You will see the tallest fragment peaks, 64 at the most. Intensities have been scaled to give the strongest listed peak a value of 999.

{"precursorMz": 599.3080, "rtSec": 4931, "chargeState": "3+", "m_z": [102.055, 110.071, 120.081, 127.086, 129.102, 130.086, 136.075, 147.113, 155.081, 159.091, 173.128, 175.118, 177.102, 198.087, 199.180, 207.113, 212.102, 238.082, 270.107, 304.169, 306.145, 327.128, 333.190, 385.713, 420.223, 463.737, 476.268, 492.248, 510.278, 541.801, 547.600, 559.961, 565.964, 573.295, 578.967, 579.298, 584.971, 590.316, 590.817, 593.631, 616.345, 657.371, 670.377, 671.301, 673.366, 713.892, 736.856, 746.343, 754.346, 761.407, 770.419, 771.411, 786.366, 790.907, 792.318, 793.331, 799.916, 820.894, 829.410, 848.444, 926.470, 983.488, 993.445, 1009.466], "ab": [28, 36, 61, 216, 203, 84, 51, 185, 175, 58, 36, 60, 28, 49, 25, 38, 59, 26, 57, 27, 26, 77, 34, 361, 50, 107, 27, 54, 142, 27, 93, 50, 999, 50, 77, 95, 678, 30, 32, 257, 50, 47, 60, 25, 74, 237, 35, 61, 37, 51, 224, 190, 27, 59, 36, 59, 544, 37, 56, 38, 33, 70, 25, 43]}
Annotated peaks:
129.102	y1-H2O
130.086	y1-NH3
147.113	y1
159.091	W immonium
198.087	b2
270.107	internal-PGD
333.190	y2
385.713	y7^2
420.223	y3
541.801	y10^2
565.964	y16^3
593.631	prec-NH3^3
616.345	y5
670.377	y12^2
673.366	y6
713.892	y13^2
770.419	y7
771.411	y14^2
790.907	y15-H2O^2
799.916	y15^2
848.444	y16^2
1009.466	b10-NH3
Top candidate: [Carbamyl]-GPGDSTRPSKPGPVSWK
Estimated probability: 0.99
Molecular formula: C78H122N24O25
Precursor error: +0.5 ppm
Bonds covered: 12 of 16
Source protein: Protein SCO1 homolog, mitochondrial (SCO1, O75880)
Protein positions: 80-96
Taxon: Homo sapiens
Neutral mass: 1794.902 Da

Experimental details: Sample source (organism): Homo sapiens. Experimental condition: material: cell line; strain: 59M. Protease: trypsin. Fragmentation | HCD.